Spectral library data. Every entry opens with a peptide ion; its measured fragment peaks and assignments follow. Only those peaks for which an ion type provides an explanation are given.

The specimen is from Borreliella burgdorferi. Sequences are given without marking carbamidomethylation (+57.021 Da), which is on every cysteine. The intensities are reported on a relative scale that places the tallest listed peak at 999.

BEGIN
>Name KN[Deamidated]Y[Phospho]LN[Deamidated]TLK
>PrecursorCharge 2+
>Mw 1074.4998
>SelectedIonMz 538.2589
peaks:
84.0810(340) Imm-K-NH3
86.0966(682) Imm-L/I
101.1075(29) a_1
129.1024(472) y_1-H2O
130.0864(453) y_1-NH3
147.1130(772) y_1
187.1443(84) TL-CO internal
199.0716(44) N[Deamidated]T-H2O internal
215.1394(49) TL internal
217.0821(40) N[Deamidated]T internal
242.1867(33) y_2-H2O
260.1973(217) y_2
300.6265(65) b_4²⁺
349.6272(32) b_5-NH3²⁺
358.1400(58) b_5²⁺
361.2453(258) y_3
408.6645(58) b_6²⁺
476.2724(118) y_4
487.1613(278) b_3
529.2537(93) precursor-H2O²⁺
572.2520(45) a_4
589.3567(65) y_5
600.2457(172) b_4
715.2721(999) b_5
788.3196(37) a_6
798.3092(262) b_6-H2O
816.3199(706) b_6
901.4083(227) a_7
911.3950(29) b_7-H2O
929.4036(242) b_7
947.4189(50) y_7
END
Confidence: 0.99